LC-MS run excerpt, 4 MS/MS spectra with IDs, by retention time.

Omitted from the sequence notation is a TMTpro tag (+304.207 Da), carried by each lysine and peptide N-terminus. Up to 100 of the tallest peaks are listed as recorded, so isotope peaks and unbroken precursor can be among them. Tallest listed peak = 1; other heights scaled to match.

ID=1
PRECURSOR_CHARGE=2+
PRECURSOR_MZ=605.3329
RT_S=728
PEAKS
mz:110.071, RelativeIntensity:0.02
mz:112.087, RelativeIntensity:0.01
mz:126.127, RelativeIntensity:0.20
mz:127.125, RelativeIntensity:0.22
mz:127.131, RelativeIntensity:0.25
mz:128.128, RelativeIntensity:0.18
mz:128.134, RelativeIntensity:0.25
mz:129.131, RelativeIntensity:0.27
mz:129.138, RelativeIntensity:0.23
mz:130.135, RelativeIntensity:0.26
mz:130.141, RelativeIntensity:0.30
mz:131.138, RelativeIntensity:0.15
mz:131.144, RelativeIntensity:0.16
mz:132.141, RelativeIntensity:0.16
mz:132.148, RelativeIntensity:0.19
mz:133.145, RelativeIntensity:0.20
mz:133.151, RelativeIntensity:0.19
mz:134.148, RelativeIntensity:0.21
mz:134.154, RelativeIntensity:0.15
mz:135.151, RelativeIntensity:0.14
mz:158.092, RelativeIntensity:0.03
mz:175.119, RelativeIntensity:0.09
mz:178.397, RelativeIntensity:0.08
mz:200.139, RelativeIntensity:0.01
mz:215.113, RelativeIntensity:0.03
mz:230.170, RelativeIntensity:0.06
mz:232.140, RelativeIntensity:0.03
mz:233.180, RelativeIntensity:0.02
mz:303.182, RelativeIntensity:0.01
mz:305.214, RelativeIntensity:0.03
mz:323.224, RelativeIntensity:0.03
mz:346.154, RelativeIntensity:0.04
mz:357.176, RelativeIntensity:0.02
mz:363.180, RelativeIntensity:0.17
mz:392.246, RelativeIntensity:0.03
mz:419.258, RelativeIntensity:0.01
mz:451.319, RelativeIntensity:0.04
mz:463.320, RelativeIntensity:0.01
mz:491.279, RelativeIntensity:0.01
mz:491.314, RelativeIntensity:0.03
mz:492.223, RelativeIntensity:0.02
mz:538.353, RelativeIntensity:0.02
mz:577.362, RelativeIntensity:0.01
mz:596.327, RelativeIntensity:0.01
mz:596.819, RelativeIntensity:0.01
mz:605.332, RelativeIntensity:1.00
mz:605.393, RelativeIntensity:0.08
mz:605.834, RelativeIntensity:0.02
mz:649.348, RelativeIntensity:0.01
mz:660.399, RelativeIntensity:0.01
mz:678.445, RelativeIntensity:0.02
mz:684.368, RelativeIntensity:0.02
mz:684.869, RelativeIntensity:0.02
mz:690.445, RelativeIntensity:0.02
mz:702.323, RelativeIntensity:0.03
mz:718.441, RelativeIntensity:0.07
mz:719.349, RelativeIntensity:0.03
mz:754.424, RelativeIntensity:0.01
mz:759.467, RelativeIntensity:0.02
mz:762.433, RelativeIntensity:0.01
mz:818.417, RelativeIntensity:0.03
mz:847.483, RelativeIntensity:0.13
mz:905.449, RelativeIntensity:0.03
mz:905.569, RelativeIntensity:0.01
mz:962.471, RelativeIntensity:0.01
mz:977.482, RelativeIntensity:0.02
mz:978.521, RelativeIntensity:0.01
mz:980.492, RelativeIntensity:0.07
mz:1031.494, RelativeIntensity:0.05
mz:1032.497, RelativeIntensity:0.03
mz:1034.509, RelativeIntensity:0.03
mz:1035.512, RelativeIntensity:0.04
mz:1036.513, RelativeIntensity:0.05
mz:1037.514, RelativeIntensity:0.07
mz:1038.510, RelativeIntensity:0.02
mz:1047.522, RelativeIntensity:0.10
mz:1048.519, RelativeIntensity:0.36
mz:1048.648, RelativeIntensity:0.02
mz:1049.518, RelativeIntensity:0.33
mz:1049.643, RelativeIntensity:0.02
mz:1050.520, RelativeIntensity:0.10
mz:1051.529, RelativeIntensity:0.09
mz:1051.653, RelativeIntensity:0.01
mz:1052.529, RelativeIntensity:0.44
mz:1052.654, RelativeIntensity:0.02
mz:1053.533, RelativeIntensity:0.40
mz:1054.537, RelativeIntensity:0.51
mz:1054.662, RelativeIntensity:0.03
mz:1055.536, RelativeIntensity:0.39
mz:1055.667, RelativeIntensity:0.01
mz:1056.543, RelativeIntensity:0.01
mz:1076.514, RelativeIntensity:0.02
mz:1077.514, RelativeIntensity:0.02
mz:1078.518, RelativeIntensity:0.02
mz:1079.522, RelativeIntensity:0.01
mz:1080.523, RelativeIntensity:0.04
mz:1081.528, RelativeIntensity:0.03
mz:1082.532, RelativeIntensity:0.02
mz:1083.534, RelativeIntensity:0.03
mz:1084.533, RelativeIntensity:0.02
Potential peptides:
1) SVNIEMGR, probability 0.99
Backbone bonds with an ion: 6 of 7; Protein's organism: Saccharomyces cerevisiae
Labelled peaks:
ion	m/z
p++	605.33
reporter ion	130.14
reporter ion	129.13
reporter ion	130.14
reporter ion	127.13
reporter ion	128.13
reporter ion	129.14
reporter ion	127.13
reporter ion	134.15
reporter ion	133.15
reporter ion	126.13
reporter ion	133.15
reporter ion	132.15
reporter ion	128.13
y3+	363.18
reporter ion	132.14
reporter ion	131.14
reporter ion	134.15
reporter ion	131.14
reporter ion	135.15
b5+	847.48
y1+	175.12
b4+	718.44
y3-NH3+	346.15
y1-NH3+	158.09
b1+	392.25
y2-NH3+	215.11
y6-NH3+	702.32
y7+	818.42
b2+	491.31
y2+	232.14
y6+	719.35
whole tag	305.21
a4+	690.45
p++ iso1	605.83
y4+	492.22
internal NIE	357.18
p-H2O++	596.33
imm(R-NH3)	112.09
b6+	978.52
p-NH3++	596.82
a2+	463.32
a3+	577.36

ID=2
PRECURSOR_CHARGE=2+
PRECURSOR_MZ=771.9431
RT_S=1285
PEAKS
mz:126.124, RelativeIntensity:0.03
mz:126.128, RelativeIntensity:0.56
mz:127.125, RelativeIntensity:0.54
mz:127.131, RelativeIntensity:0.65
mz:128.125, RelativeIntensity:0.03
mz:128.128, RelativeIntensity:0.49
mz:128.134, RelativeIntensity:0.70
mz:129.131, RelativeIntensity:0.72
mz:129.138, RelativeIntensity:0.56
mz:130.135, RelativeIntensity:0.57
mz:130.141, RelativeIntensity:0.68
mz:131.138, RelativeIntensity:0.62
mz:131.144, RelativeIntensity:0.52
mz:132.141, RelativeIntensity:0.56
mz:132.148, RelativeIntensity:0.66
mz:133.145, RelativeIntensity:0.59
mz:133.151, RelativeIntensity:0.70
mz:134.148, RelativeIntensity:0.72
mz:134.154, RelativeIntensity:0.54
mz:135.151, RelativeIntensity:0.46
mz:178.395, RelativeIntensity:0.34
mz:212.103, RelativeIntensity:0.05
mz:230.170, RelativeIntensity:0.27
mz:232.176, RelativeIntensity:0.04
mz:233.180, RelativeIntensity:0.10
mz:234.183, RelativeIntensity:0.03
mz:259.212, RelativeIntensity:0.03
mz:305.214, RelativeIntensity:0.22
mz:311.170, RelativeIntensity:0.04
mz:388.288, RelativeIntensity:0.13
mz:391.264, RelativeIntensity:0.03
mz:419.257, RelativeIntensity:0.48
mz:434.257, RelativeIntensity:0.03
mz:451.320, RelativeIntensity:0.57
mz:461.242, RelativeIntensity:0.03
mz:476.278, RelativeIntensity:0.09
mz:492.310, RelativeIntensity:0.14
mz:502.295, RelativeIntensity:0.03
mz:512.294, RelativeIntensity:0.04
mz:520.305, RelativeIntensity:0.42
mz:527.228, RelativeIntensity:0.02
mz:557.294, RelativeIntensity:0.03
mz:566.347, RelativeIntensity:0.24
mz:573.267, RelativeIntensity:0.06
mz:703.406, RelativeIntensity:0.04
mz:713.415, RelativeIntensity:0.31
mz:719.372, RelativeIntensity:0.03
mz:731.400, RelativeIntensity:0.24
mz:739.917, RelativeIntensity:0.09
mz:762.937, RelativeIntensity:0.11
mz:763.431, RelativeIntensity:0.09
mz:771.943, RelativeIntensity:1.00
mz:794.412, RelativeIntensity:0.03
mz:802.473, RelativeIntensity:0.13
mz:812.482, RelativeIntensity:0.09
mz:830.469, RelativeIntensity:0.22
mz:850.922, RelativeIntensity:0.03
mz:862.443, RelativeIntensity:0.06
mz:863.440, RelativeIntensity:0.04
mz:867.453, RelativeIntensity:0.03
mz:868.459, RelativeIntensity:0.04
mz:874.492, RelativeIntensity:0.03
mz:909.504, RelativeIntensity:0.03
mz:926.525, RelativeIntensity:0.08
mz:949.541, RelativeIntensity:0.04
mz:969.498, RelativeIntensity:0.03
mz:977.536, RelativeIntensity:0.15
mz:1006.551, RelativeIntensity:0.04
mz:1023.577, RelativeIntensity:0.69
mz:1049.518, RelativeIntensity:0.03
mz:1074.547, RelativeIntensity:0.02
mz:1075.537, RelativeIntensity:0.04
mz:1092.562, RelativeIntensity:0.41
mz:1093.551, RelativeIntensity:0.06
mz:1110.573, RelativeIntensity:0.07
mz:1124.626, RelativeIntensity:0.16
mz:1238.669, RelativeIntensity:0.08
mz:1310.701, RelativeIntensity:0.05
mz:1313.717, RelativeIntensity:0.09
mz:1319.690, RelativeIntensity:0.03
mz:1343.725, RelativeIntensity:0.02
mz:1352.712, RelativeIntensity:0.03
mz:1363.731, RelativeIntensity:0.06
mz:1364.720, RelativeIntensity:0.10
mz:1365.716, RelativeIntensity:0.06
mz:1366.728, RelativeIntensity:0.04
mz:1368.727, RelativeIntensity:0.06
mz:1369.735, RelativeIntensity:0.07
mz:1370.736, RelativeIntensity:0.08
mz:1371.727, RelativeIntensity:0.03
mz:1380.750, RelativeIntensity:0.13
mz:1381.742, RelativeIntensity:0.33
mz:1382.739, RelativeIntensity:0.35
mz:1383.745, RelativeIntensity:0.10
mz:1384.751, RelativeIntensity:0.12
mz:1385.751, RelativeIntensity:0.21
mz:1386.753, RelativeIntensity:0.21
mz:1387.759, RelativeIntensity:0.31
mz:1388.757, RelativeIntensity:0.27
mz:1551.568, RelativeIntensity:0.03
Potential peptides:
1) NTPNVFDK, probability 0.99
Backbone bonds with an ion: 7 of 7; Protein's organism: Saccharomyces cerevisiae
Labelled peaks:
ion	m/z
p++	771.94
reporter ion	129.13
reporter ion	134.15
reporter ion	128.13
reporter ion	133.15
y6+	1023.58
reporter ion	130.14
reporter ion	132.15
reporter ion	127.13
reporter ion	131.14
reporter ion	133.15
y1+	451.32
reporter ion	130.14
reporter ion	132.14
reporter ion	126.13
reporter ion	129.14
reporter ion	127.13
reporter ion	134.15
reporter ion	131.14
reporter ion	128.13
b1+	419.26
reporter ion	135.15
b2+	520.31
b7+	1092.56
y3+	713.42
b4+	731.40
y2+	566.35
whole tag	305.21
b5+	830.47
y7+	1124.63
b6+	977.54
a2+	492.31
a5+	802.47
p-H2O++	762.94
y4+	812.48
y5+	926.53
internal PNVFD	573.27
internal PN	212.10
b7-NH3+	1075.54
internal PNV	311.17
a6+	949.54
a4+	703.41
y6-NH3+	1006.55
y6++	512.29
y5-NH3+	909.50
reporter ion	128.13
reporter ion	126.12
b2-H2O+	502.30
a1+	391.26
b7-H2O+	1074.55

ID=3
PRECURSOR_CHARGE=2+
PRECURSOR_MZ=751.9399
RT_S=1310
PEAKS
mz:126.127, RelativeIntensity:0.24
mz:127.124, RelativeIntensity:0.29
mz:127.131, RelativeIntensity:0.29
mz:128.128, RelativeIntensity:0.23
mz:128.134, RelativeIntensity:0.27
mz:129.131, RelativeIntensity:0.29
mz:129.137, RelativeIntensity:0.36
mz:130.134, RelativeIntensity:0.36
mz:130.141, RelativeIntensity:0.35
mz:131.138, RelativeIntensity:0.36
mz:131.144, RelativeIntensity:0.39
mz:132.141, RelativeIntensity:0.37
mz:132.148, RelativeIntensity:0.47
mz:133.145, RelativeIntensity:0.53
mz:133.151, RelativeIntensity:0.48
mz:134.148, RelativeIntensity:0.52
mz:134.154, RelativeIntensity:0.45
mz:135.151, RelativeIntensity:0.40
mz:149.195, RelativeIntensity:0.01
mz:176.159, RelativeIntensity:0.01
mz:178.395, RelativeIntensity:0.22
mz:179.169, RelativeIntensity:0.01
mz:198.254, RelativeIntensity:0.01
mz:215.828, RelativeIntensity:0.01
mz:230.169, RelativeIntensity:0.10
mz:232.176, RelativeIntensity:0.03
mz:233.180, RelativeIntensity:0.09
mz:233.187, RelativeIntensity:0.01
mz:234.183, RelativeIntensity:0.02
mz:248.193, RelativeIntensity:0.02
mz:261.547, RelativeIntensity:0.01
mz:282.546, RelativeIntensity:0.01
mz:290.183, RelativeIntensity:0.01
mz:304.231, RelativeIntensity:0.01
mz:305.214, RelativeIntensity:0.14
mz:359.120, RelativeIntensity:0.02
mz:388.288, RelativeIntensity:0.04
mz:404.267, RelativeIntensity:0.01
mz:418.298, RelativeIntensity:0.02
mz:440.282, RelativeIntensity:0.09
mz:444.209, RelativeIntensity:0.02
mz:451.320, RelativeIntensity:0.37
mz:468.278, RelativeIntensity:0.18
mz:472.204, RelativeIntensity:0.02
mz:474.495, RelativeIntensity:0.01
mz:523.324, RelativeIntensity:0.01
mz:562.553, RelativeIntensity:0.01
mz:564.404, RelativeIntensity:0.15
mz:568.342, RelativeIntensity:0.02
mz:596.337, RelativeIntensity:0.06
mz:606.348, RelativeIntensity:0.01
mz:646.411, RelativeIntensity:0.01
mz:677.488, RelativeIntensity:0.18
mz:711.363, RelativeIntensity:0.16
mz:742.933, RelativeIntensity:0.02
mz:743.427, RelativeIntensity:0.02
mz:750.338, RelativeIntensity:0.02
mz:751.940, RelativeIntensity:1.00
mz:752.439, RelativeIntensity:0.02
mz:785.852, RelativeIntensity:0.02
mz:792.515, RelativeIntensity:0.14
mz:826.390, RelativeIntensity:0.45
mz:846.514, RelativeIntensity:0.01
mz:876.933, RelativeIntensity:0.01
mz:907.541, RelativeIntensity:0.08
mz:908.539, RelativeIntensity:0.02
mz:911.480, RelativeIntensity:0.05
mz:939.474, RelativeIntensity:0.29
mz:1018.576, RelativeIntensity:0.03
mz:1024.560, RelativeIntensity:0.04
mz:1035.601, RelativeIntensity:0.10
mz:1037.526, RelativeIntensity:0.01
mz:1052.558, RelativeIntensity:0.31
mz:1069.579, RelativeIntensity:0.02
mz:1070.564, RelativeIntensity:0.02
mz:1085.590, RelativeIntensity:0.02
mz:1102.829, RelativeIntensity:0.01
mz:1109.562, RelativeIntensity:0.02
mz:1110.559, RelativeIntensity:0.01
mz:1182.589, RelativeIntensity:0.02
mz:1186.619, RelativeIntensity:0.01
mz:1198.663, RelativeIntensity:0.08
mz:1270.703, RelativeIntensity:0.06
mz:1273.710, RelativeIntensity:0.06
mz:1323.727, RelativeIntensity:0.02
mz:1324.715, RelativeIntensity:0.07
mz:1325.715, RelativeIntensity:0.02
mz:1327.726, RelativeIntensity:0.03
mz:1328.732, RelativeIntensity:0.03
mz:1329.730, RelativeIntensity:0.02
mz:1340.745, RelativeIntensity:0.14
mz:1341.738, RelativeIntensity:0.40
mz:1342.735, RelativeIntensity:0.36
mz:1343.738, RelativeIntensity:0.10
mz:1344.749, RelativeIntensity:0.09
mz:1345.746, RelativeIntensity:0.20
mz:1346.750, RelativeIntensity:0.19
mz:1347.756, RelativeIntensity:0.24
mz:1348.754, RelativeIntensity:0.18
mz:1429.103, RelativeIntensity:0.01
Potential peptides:
1) YQDDLIK, probability 0.99
Backbone bonds with an ion: 6 of 6; Protein's organism: Saccharomyces cerevisiae
Labelled peaks:
ion	m/z
p++	751.94
reporter ion	133.15
reporter ion	134.15
reporter ion	133.15
reporter ion	132.15
reporter ion	134.15
b4+	826.39
reporter ion	135.15
reporter ion	131.14
reporter ion	132.14
y1+	451.32
reporter ion	129.14
reporter ion	131.14
reporter ion	130.13
reporter ion	130.14
b6+	1052.56
b5+	939.47
reporter ion	127.13
reporter ion	129.13
reporter ion	127.12
reporter ion	128.13
reporter ion	126.13
reporter ion	128.13
y3+	677.49
b1+	468.28
b3+	711.36
y2+	564.40
whole tag	305.21
y4+	792.52
y6+	1035.60
a1+	440.28
y5+	907.54
b2+	596.34
a5+	911.48
a6+	1024.56
y6-NH3+	1018.58
p-H2O++	742.93
a2+	568.34
p++ iso1	752.44
internal QDDL	472.20
internal QDD	359.12
y5+ iso1	908.54

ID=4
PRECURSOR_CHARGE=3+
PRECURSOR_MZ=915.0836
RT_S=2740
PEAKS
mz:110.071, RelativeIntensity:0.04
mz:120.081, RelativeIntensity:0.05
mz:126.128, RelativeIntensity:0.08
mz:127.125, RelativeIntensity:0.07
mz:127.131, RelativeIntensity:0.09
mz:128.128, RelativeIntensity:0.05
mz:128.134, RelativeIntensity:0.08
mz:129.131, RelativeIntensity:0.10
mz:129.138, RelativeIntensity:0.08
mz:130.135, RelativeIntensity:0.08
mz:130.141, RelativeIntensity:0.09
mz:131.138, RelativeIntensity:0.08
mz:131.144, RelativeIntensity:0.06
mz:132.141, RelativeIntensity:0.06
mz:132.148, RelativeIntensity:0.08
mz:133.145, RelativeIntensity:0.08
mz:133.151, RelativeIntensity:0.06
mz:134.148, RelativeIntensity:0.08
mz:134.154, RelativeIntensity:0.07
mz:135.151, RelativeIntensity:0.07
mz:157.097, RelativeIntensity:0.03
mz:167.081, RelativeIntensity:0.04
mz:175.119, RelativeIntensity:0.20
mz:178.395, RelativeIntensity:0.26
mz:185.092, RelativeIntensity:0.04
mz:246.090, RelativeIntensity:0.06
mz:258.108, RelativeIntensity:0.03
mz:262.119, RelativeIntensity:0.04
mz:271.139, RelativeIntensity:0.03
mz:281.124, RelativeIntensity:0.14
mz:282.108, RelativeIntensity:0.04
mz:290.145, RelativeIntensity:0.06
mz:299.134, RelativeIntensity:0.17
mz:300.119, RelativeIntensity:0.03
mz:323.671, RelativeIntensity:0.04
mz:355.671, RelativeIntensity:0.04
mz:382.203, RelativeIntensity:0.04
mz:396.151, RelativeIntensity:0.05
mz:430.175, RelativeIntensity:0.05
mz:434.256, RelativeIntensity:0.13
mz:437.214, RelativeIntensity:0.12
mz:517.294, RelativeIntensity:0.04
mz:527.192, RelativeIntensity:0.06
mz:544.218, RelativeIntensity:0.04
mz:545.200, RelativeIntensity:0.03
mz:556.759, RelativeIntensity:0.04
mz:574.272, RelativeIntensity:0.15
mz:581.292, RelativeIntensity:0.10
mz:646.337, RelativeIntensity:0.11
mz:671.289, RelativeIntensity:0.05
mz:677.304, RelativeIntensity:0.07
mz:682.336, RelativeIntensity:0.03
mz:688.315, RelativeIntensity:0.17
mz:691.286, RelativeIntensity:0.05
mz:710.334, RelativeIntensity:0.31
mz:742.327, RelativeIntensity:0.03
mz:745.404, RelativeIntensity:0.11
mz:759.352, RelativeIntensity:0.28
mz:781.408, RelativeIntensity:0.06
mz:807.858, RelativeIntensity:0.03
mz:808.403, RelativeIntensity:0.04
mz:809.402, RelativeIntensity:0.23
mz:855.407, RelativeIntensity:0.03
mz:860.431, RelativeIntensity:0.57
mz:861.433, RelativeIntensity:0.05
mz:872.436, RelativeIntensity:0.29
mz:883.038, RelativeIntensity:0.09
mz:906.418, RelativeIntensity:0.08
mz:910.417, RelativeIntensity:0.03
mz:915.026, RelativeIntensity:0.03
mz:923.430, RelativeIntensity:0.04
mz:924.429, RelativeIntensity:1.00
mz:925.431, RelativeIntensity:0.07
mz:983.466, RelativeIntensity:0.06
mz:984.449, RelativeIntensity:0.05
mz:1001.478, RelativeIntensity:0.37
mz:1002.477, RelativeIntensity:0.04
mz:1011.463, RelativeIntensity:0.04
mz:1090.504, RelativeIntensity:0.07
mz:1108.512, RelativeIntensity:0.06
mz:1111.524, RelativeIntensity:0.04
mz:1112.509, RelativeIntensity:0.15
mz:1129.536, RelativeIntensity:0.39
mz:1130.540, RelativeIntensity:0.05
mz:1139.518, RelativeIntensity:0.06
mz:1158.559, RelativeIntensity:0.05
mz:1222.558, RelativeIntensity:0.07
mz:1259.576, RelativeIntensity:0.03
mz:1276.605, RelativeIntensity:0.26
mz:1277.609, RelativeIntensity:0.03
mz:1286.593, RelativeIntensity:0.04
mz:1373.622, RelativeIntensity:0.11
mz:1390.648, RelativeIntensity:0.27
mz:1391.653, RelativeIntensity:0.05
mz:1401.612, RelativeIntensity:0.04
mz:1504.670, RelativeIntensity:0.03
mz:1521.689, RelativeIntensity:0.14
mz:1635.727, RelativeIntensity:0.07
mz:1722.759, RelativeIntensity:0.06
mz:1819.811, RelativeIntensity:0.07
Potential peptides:
1) EM[+15.9949]EVDPSNMNFQELANHFDR, probability 0.99
Backbone bonds with an ion: 19 of 19; Protein's organism: Saccharomyces cerevisiae
Labelled peaks:
ion	m/z
b5+	924.43
b5-CH4SO+	860.43
y9+	1129.54
y8+	1001.48
b3+	710.33
y7+	872.44
y6+	759.35
y11+	1390.65
y10+	1276.61
b4+	809.40
y1+	175.12
y5+	688.32
internal PSN	299.13
y9-NH3+	1112.51
y4+	574.27
internal PSN-H2O	281.12
y12+	1521.69
b1+	434.26
y3+	437.21
b3-CH4SO+	646.34
b4-CH4SO+	745.40
y11-NH3+	1373.62
reporter ion	129.13
b2+	581.29
reporter ion	127.13
reporter ion	130.14
reporter ion	130.14
b5-H2O+	906.42
reporter ion	133.15
reporter ion	132.15
reporter ion	131.14
reporter ion	129.14
reporter ion	126.13
reporter ion	128.13
reporter ion	134.15
b8+	1222.56
reporter ion	127.13
reporter ion	135.15
reporter ion	134.15
b5+ iso1	925.43
b7-H2O+	1090.50
y15+	1819.81
y13+	1635.73
a4+	781.41
y8-H2O+	983.47
y14+	1722.76
reporter ion	132.14
reporter ion	131.14
b7+	1108.51
internal NM	246.09
y2+	290.15
reporter ion	133.15
imm(F)	120.08
y5-NH3+	671.29
reporter ion	128.13
b5-CH4SO+ iso1	861.43
internal PSNMNF	691.29
y9+ iso1	1130.54
internal PSNM	430.18
y11+ iso1	1391.65
b8-CH4SO+	1158.56
y8-NH3+	984.45
internal PSNMN	544.22
b2-CH4SO+	517.29
internal DPS-H2O	282.11
y9-NH3++	556.76
internal PS-H2O	167.08
y9-H2O+	1111.52
internal PS	185.09
y8+ iso1	1002.48
imm(H)	110.07
internal NF	262.12
internal DPS	300.12
internal QE	258.11
y10-NH3+	1259.58
a3+	682.34
y15++	910.42
y12-NH3+	1504.67
y10+ iso1	1277.61
internal PS-CO	157.10
y6-NH3+	742.33
y7-NH3+	855.41

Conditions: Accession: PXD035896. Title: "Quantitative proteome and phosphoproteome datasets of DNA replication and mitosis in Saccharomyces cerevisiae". organism=Saccharomyces cerevisiae. The study profiles proteome and phosphoproteome changes during S-phase progression and mitotic arrest in budding yeast. Triplicate cultures were synchronized in G1 with alpha factor and released into fresh medium (harvested at 30 and 40 min, early and late S-phase) or into nocodazole (harvested at 90 min, mitotic arrest). Samples were multiplexed with TMT isobaric tags. Experimental condition: strain: W303; material: cells; genotype: wild type; medium: YEPD (yeast extract, peptone, glucose); method: TMT isobaric labelling. Proteins were subjected to digestion with trypsin. Peptide fragmentation: HCD.